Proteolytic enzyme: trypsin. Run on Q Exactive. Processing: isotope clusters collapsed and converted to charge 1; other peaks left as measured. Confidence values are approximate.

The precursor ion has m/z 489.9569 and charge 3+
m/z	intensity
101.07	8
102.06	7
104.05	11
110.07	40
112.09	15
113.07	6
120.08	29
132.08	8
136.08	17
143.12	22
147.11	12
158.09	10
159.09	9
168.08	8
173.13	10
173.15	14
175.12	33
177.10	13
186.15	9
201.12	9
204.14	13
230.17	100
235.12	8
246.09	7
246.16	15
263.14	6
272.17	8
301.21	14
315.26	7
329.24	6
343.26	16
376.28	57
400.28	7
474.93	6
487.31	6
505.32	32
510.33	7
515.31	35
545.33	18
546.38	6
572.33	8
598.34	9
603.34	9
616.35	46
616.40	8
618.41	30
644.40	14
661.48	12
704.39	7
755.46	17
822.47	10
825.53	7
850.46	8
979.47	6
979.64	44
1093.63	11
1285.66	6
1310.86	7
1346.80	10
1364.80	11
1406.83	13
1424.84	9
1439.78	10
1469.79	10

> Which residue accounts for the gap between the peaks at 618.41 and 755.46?
A difference of 137.05 is observed; it matches histidine (H), residue mass 137.06.

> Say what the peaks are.
mz,ion
102.06,immonium E
110.07,immonium H
230.17,whole tag
315.26,a1
343.26,b1
376.28,y1
400.28,b2
487.31,a3
505.32,y2
515.31,b3
598.34,b4-H2O
616.35,b4
618.41,y3
755.46,y4
822.47,a6
850.46,b6

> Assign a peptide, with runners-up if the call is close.
(tmt)-LGDTPHLEK(tmt)
Conf.: confident

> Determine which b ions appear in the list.
b1, b2, b3, b4 and b6.

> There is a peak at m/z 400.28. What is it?
The peak at m/z 400.28 is b2: the first 2 residues (LG), charge 1+.

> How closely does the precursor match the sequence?
That is an error of -0.7 ppm, since the calculated m/z is 489.9572.